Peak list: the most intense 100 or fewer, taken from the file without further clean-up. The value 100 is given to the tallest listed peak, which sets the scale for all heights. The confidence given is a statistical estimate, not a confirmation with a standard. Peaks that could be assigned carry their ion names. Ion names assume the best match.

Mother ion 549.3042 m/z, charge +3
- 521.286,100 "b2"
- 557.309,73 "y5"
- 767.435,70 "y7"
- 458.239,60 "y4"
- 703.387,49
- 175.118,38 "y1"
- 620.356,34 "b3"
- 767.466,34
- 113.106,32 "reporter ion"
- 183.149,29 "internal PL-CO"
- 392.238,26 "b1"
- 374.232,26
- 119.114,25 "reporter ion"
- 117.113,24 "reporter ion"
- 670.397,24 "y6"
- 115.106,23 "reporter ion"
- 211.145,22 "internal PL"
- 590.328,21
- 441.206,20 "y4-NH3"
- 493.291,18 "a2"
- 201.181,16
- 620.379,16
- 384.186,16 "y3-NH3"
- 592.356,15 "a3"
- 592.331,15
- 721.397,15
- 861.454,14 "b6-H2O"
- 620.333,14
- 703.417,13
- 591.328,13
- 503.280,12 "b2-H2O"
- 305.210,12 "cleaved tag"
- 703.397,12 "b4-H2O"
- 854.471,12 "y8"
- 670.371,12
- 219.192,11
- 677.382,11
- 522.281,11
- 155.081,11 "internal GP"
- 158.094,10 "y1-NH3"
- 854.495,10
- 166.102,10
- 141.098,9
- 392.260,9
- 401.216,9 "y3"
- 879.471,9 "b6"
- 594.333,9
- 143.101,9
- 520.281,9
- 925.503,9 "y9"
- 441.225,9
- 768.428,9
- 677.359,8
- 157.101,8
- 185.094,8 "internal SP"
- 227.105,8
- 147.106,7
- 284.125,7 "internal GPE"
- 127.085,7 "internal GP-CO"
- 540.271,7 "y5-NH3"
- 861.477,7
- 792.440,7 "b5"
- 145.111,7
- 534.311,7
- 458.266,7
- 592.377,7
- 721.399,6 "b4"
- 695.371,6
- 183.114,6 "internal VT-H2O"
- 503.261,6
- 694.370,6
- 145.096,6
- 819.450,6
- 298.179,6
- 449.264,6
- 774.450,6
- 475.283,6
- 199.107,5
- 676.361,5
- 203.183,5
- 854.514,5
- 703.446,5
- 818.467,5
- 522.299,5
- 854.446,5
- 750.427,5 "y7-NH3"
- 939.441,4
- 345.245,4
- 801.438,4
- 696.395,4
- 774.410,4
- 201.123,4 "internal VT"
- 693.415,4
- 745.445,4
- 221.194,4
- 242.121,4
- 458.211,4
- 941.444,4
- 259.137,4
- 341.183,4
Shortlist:
1. [iTRAQ8plex]-SEVTASPLVGPER (0.99)
PTMs: an iTRAQ 8-plex tag on the N-terminus
Chemical formula: C64[13C]7H120N19[15N]O24
Precursor error: -5.0 ppm
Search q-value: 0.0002
Protein match: non-specific serine/threonine protein kinase (MARK1, A0ABI7W382)
Residues: 464-476
Taxon: Felis catus
Measured neutral mass: 1644.891 Da
Order not shown by the fragments: P11-E12

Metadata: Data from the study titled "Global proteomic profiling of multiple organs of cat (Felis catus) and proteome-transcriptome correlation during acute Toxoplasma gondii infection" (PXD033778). Species of origin: Felis catus. Sample details: time: 7 days post-infection. The enzyme used for digestion was trypsin. Acquired on TripleTOF 5600.